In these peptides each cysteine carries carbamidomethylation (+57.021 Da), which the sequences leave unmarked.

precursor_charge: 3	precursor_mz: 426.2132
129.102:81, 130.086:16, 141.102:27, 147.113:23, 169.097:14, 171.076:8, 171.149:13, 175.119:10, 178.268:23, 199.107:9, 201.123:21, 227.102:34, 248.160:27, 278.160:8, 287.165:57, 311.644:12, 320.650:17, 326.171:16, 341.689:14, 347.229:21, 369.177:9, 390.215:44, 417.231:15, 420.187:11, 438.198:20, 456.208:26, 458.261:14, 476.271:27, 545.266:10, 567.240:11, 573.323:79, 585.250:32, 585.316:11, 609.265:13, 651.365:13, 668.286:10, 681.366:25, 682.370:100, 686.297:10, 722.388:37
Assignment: ESKEETPEVTK
Reliability: firm, 99%
PTMs: none; Elemental formula: C53H89N13O23; Explained intensity: 45%; Backbone bonds with an ion: 5 of 10; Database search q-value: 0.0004; Precursor neutral mass: 1275.618 Da
Peak labels: {"y1-H2O": 129.102, "y1-NH3": 130.086, "y1": 147.113, "y2": 248.160, "y5-H2O++": 278.160, "y5++": 287.165, "internal PEV": 326.171, "y3": 347.229, "b4-H2O": 456.208, "y4-H2O": 458.261, "y4": 476.271, "y5": 573.323, "b5-H2O": 585.250, "b6-H2O": 686.297}

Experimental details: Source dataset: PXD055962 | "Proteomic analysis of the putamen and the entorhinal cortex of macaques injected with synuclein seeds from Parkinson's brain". Sample details: organism: Papio (baboon). Enzyme used for proteolysis: trypsin. MS/MS on Orbitrap Fusion Lumos, fragmentation by HCD.